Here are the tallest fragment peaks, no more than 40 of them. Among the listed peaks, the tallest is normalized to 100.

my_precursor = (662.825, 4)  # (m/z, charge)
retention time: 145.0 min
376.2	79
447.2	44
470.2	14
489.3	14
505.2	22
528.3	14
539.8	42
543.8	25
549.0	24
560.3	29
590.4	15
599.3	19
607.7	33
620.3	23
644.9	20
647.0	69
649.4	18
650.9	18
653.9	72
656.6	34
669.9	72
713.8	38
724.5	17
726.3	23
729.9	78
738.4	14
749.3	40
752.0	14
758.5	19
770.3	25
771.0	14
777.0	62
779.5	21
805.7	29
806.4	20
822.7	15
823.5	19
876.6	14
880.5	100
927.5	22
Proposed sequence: HSTGIDIGDSLTIPDEFTEDEK[TMT6plex], 0.90
Modifications: a TMT 6/10/11-plex tag on K22
Molecular formula: C111[13C]4H179N26[15N]O44
Calculated mass: 2647.2704 Da
Explained intensity: 34%
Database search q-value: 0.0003
Protein: Mitochondrial adenyl nucleotide antiporter SLC25A24 (SLC25A24, Q6NUK1)
Precursor neutral mass: 2647.271 Da
Peak identities: 376.2: y(1); 505.2: y(2); 539.8: b(11)-H2O²⁺; 549.0: b(11)²⁺; 590.4: b(12)-H2O²⁺; 599.3: b(12)²⁺; 620.3: y(3); 669.9: y(9)²⁺; 724.5: b(7); 726.3: y(10)²⁺; 749.3: y(4); 777.0: y(11)²⁺

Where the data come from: The sample was prepared from Homo sapiens. Proteins were subjected to digestion with trypsin. How were the spectra acquired? On Orbitrap Fusion, using CID. Fragment m/z values are accurate only to about 0.5.